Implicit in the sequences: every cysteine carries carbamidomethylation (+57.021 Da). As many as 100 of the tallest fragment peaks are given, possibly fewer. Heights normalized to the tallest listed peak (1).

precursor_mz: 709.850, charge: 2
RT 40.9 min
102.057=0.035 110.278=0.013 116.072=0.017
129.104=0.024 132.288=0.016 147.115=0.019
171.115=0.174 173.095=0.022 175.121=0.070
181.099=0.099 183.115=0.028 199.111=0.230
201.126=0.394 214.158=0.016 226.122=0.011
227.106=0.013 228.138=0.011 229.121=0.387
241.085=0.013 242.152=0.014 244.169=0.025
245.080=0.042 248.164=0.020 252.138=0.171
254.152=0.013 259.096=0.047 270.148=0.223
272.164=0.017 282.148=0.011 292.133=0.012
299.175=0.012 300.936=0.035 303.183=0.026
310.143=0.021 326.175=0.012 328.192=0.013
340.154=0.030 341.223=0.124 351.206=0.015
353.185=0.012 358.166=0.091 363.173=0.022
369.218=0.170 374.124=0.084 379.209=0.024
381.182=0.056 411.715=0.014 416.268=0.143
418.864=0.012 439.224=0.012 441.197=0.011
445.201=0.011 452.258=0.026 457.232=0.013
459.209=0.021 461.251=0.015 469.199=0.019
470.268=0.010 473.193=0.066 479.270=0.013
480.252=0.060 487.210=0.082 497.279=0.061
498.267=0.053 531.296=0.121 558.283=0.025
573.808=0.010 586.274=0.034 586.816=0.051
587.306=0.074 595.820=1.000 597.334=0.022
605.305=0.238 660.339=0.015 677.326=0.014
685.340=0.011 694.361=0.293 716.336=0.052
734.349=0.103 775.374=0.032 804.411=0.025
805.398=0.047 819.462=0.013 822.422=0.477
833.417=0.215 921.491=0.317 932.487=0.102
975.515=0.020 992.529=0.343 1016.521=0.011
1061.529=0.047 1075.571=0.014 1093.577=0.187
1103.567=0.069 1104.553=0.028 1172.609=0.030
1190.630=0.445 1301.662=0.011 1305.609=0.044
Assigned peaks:
ion	m/z
y1	147.12
y2	248.16
y3	379.21
y5	605.31
y6	734.35
y7	833.42
y8	932.49
y9	1061.53
y11	1305.61
b2	229.12
b3	358.17
b4	487.21
b5	586.27
y1-H2O	129.10
y6-H2O	716.34
b3-H2O	340.15
b4-H2O	469.20
a2	201.13
a5	558.28
int(EVV)	328.19
int(DEE)	374.12
int(EEVV)	457.23
int(DEEV)	473.19
immonium E	102.06
Rank 1: IDEEVVEPEMTK
Match probability: 99%
Formula: C60H99N13O24S
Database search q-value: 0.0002
Species: Carnobacterium maltaromaticum
Probably co-isolated: VEPTAVQYDLQR (2+, m/z 709.88): y1 175.12, y2 303.18, b3 326.18, y3 416.27, y4 531.30, b6 597.33, y5 694.36, y6 822.42, y7 921.49, y8 992.53, y9 1093.58, y10 1190.63

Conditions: Recorded for this sample: material: bacterial cells; medium: meat simulation medium; time: exponential growth phase. The proteins were cleaved with trypsin. The peptide ions were fragmented by HCD; the mass spectrometer was Q Exactive HF-X.